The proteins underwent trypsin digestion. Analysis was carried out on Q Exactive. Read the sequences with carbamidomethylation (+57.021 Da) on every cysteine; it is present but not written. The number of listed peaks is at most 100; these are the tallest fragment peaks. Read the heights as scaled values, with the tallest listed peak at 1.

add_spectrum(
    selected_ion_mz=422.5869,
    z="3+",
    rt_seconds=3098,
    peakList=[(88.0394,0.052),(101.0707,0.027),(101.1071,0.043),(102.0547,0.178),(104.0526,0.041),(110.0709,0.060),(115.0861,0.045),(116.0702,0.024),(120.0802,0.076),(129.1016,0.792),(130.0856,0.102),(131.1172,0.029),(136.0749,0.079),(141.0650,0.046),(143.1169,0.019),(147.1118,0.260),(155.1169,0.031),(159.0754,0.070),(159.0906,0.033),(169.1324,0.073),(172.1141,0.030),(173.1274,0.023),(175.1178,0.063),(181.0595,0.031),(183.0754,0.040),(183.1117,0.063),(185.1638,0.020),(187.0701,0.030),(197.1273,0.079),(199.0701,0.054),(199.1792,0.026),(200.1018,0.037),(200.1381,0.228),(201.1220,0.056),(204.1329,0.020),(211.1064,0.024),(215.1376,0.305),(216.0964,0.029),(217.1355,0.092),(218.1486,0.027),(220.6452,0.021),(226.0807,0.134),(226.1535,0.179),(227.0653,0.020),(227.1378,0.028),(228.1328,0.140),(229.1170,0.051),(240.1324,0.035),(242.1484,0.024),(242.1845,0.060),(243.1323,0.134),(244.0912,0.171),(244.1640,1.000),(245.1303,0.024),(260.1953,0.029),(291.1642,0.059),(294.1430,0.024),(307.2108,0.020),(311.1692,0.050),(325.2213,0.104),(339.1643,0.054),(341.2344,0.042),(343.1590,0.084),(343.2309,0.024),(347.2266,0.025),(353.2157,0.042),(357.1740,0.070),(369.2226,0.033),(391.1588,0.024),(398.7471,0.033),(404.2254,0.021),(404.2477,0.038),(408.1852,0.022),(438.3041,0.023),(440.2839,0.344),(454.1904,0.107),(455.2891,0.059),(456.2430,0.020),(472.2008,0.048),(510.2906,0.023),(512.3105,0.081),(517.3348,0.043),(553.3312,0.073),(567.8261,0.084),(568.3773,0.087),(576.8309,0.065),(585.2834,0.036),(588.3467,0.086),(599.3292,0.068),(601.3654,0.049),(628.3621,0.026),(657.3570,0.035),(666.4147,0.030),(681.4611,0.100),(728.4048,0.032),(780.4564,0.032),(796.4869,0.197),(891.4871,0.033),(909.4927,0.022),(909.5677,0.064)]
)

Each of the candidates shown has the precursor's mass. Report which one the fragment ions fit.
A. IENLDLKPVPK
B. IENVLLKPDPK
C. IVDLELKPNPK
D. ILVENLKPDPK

Pick A, IENLDLKPVPK. Matched b and y ions per candidate: 17 for A, 9 for B, 4 for C and 5 for D.

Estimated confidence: high
Peak labels:
immonium D	88.0394
immonium K	101.1071
immonium E	102.0547
y1-H2O	129.1016
y1-NH3	130.0856
y1	147.1118
a2	215.1376
y4++	220.6452
y2-H2O	226.1535
y2-NH3	227.1378
b2	243.1323
y2	244.1640
y3-H2O	325.2213
b3-H2O	339.1643
y6++	341.2344
int NLD	343.1590
y3	343.2309
b3	357.1740
y7++	398.7471
int LKPV	438.3041
y4	440.2839
y8++	455.2891
int NLDL	456.2430
int ENLD	472.2008
y9++	512.3105
y10-H2O++	567.8261
y5	568.3773
y10++	576.8309
b5	585.2834
y6	681.4611
y7	796.4869
y8	909.5677